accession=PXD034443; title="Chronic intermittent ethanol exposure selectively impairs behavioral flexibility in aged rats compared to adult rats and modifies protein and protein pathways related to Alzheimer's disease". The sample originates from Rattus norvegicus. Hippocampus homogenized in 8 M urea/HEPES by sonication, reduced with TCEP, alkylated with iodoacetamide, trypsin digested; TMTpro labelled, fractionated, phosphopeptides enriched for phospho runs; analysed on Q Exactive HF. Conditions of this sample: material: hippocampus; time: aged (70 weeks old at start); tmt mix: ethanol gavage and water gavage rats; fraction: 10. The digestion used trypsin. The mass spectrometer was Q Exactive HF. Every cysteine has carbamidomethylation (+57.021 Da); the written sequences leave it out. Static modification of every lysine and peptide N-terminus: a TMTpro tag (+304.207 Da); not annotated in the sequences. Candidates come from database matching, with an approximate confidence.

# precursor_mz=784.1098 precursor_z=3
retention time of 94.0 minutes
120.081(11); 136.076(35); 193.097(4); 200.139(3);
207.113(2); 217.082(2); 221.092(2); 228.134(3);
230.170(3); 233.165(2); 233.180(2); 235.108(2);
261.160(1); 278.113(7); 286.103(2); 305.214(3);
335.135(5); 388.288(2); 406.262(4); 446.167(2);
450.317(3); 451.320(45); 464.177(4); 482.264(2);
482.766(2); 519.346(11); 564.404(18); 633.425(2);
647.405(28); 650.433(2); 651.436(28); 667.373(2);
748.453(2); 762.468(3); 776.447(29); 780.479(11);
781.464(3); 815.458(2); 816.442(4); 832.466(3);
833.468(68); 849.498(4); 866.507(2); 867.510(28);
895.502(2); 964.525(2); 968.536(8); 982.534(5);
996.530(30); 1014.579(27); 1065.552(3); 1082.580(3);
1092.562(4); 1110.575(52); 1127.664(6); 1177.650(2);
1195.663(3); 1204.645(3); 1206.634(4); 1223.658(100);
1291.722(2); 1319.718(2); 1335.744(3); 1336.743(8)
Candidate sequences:
1. TLQEGYNLLFSESLK, probability 0.99
Monoisotopic mass: 2349.3077 Da | Bonds covered: 14 of 14 | From protein: Dystonin (Dst, A0A8I5ZQD4) | Residues: 1697-1711 | Species: Rattus norvegicus | Residues whose order the peaks leave open: none
Peak labels:
immonium F	120.081
immonium Y	136.076
int GY-CO	193.097
int NL-CO	200.139
int FS-CO	207.113
int SE	217.082
int GY	221.092
int NL	228.134
int LF-CO	233.165
int FS	235.108
int LF	261.160
int YN	278.113
tag ion	305.214
int GYN	335.135
b1	406.262
y1	451.320
int EGYN	464.177
b2	519.346
y2	564.404
y3-H2O	633.425
b3	647.405
y3	651.436
a4	748.453
y4-H2O	762.468
b4	776.447
y4	780.479
b5-H2O	815.458
b5-NH3	816.442
b5	833.468
y5-H2O	849.498
y5	867.510
y14-NH3²⁺	964.525
a6	968.536
b6	996.530
y6	1014.579
a7	1082.580
b7-H2O	1092.562
b7	1110.575
y7	1127.664
a8	1195.663
b8-NH3	1206.634
b8	1223.658
b9-NH3	1319.718
b9	1336.743